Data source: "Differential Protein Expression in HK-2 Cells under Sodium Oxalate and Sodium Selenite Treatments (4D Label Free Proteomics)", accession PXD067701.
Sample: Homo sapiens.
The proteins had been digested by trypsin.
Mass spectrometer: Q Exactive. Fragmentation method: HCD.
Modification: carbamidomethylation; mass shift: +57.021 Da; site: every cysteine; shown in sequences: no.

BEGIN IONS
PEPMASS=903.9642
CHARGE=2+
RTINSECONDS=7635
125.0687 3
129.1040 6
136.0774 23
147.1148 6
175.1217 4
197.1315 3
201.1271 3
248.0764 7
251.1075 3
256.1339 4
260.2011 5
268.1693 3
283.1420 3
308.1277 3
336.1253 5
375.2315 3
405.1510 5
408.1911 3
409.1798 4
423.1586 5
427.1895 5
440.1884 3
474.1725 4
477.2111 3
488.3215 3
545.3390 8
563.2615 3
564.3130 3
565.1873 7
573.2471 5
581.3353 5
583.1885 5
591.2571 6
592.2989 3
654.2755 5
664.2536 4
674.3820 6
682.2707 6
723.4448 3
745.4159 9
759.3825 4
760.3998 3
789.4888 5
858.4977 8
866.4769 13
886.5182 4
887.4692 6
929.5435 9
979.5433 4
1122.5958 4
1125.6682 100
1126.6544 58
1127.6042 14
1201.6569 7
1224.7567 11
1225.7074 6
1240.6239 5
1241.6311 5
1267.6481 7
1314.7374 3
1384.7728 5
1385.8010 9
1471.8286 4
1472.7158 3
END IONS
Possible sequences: {"N(deam)GYSCVPVALAEGLDIK": "98%"}
Mods: deamidation on N1
Calculated mass: 1805.8870 Da
Explained intensity: 47%
Bond coverage: 13 of 16
Species: Homo sapiens
Observed mass: 1805.914 Da
Order not fixed by the main ion series: N1-Y3, P7-V8
Ion assignments: y1 = 147.1148 | y2 = 260.2011 | y3 = 375.2315 | y4 = 488.3215 | y5 = 545.3390 | y6 = 674.3820 | y7 = 745.4159 | y8 = 858.4977 | y9 = 929.5435 | y11 = 1125.6682 | y13 = 1384.7728 | b3 = 336.1253 | b4 = 423.1586 | b5 = 583.1885 | y1-H2O = 129.1040 | b4-H2O = 405.1510 | b5-H2O = 565.1873 | b6-H2O = 664.2536 | a3 = 308.1277 | internal PVA = 268.1693 | internal PVALAE = 581.3353 | imm Y = 136.0774